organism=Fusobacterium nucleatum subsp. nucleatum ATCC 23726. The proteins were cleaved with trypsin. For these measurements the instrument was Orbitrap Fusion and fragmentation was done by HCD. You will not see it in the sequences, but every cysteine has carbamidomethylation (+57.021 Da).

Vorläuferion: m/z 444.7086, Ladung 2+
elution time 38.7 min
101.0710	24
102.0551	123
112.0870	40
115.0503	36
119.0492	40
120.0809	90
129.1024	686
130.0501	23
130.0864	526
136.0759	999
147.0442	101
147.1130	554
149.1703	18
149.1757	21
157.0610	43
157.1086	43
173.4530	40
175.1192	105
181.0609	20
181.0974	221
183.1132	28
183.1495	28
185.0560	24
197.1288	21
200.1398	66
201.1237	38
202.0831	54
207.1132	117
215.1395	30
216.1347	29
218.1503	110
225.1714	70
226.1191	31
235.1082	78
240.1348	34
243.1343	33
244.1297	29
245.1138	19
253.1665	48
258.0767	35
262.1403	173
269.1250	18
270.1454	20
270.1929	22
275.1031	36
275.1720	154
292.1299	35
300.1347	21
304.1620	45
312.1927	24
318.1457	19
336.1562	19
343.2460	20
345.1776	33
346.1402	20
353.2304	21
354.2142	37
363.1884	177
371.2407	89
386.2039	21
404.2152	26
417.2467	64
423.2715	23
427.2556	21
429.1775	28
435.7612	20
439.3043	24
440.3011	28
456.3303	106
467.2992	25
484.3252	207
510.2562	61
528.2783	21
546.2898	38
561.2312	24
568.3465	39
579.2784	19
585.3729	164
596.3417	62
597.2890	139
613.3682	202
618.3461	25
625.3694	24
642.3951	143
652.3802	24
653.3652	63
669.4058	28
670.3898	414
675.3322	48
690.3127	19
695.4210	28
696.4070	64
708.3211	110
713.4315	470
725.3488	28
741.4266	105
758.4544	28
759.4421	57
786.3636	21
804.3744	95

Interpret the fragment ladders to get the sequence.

Precursor at m/z 444.7086 and 2+, hence neutral mass 887.403 Da.

y series read C-terminus first; origin at water plus a proton (19.018):
y1 147.1130: +128.0952 = K
y2 262.1403: +115.0273 = D
y3 363.1884: +101.0481 = T
y4 510.2562: +147.0678 = F
y5 597.2890: +87.0328 = S
y6 725.3488: +128.0598 = Q
From the end of the y ladder to the whole peptide (MH+): 163.06 = Y

The matched peptide reads YQSFTDK and has a calculated mass of 887.402 Da.

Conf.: 99%
Identified fragments: 136.0759 -> imm. Y; 129.1024 -> y1-H2O; 147.1130 -> y1; 130.0864 -> y1-NH3; 363.1884 -> y3; 262.1403 -> y2; 597.2890 -> y5; 708.3211 -> y6-NH3; 120.0809 -> imm. F; 510.2562 -> y4; 275.1031 -> b2-NH3; 292.1299 -> b2; 345.1776 -> y3-H2O; 244.1297 -> y2-H2O; 725.3488 -> y6; 101.0710 -> imm. Q; 245.1138 -> y2-NH3; 336.1562 -> int(SFT); 318.1457 -> int(SFT-H2O); 579.2784 -> y5-H2O
Further peaks fit a co-eluting peptide: RLTLEGAK (2+), giving 218.1503 -> y2; 270.1929 -> b2; 275.1720 -> y3; 371.2407 -> b3; 404.2152 -> y4; 484.3252 -> b4; 613.3682 -> b5; 618.3461 -> y6; 670.3898 -> b6; 741.4266 -> b7